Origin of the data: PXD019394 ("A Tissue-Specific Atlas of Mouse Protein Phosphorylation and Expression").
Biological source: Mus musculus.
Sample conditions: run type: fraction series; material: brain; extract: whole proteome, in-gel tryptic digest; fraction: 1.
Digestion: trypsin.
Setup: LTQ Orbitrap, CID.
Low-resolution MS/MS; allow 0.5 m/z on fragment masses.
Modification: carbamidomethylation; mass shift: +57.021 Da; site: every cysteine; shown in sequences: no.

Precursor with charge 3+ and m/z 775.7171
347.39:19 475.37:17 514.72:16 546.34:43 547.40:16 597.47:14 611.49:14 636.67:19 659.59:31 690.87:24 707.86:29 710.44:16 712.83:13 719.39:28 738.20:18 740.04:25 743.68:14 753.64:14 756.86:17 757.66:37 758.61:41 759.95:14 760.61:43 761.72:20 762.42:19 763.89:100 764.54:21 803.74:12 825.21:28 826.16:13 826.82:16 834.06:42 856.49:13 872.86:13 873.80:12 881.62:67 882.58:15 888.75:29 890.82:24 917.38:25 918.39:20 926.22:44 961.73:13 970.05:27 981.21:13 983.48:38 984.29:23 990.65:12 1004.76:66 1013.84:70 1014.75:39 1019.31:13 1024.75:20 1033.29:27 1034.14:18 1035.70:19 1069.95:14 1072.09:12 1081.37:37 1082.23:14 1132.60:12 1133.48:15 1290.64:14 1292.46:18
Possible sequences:
1) DALSSCQEQLSAFQTLAQSLK, firm
Elemental formula: C98H161N27O36S
Calculated monoisotopic mass: 2324.1318 Da
Precursor mass error: -1.0 ppm
Share of listed intensity explained: 44%
Bonds covered: 11 of 20
Protein: Dystonin (Dst, Q91ZU6)
Precursor neutral mass: 2324.129 Da
Ion assignments: [(347.39, "y3"), (475.37, "y4"), (546.34, "y5"), (547.40, "y5+i"), (597.47, "y11(2+)"), (659.59, "y6"), (719.39, "b13(2+)"), (760.61, "y7"), (761.72, "y7+i"), (762.42, "b7"), (825.21, "b15-H2O(2+)"), (834.06, "b15(2+)"), (881.62, "b16-H2O(2+)"), (888.75, "y8"), (890.82, "b16(2+)"), (926.22, "b17(2+)"), (970.05, "y17(2+)"), (981.21, "b18-H2O(2+)"), (1013.84, "y18(2+)"), (1024.75, "b19-H2O(2+)"), (1035.70, "y9"), (1081.37, "b20-H2O(2+)"), (1132.60, "b10"), (1290.64, "b12")]